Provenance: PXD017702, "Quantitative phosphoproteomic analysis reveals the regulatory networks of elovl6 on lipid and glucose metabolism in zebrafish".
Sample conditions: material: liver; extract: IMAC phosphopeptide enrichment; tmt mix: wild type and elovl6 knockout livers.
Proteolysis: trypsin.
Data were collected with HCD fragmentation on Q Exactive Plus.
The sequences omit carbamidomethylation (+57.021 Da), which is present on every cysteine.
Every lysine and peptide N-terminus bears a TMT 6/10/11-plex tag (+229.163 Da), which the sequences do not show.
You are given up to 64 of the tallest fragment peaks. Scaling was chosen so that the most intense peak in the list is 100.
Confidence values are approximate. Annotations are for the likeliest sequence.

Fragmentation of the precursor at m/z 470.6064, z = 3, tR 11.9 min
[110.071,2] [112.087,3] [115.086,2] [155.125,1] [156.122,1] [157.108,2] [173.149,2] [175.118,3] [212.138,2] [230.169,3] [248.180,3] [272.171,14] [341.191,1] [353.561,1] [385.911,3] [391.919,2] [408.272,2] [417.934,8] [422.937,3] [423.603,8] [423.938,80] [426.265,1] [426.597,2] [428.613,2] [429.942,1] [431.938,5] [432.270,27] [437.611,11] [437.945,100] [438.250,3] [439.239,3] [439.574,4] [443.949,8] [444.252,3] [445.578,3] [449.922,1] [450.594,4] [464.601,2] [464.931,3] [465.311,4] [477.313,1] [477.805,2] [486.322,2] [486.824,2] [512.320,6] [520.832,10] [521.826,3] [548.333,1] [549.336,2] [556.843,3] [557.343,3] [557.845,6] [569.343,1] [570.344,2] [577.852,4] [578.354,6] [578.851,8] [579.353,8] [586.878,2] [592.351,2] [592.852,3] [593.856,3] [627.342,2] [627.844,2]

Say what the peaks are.
- y1 +R, 175.118
- y2 +P, 272.171
- b3(2+) +EVK, 408.272
- b4(2+) +R, 486.322
- y1-18, 157.108
- y3-98, 341.191
- b4-18(2+), 477.313
- b4-17(2+), 477.805
- b5-98(2+), 520.832
- prec-98(3+), 437.945
- prec-18(3+), 464.601
- prec-17(3+), 464.931
- imm. R-17, 112.087
- whole tag, 230.169
- b4(2+) iso1, 486.824

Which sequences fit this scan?
1. EVKRS(+79.97)PR (98%)

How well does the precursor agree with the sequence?
Using the theoretical m/z of 470.6059, one obtains an error of +1.2 ppm.

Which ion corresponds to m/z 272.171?
The ion y2 accounts for m/z 272.171: the last 2 residues (PR), charge 1+.

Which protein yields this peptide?
NAD(+) kinase (nadkb, A0JMF0), residues 35 to 41.

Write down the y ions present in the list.
y1 and y2.